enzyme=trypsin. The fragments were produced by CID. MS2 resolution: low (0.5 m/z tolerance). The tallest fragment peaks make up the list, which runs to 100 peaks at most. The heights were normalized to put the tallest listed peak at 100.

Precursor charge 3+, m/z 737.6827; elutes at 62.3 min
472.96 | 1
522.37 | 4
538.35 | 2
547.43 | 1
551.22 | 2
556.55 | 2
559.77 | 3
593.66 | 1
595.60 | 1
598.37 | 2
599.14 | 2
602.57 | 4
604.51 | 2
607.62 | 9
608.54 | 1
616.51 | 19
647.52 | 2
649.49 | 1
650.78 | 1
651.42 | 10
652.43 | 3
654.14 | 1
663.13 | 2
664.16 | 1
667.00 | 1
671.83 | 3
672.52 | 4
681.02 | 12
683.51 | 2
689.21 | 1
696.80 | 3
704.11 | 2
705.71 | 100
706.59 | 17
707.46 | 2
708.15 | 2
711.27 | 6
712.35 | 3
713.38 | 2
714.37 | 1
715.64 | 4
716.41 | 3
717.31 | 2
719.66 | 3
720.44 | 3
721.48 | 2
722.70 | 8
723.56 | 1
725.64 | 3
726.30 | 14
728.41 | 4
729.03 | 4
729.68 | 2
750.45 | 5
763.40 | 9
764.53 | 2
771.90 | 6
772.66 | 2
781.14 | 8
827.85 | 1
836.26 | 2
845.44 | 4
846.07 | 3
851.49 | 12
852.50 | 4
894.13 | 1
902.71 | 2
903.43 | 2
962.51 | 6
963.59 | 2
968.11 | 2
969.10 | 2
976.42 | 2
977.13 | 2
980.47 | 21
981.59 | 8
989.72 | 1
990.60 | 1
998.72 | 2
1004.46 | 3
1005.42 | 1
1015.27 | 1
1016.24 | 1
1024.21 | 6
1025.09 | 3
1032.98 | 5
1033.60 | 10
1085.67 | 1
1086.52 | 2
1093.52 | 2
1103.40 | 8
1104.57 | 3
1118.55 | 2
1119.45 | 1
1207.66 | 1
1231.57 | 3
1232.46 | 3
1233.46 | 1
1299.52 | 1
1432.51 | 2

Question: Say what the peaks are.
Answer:
mz,ion
522.37,y(4)
559.77,b(11)(2+)
607.62,b(12)-H2O(2+) or b(12)-NH3(2+)
616.51,b(12)(2+)
651.42,y(5)
652.43,y(5)+i
681.02,b(13)(2+)
750.45,y(6)
781.14,b(15)(2+)
845.44,b(16)(2+)
851.49,y(7)
852.50,y(7)+i
962.51,y(8)-H2O
980.47,y(8)
981.59,y(8)+i
998.72,y(18)(2+)
1004.46,b(10)
1005.42,b(10)+i
1118.55,b(11)
1119.45,b(11)+i
1231.57,b(12)

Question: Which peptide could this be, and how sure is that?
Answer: KSPSSGDESENIETVEDFIK - 99%

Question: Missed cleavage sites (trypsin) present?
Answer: The peptide has 1, after K1.

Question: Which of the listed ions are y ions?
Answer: y4, y5, y6, y7, y8 and y18.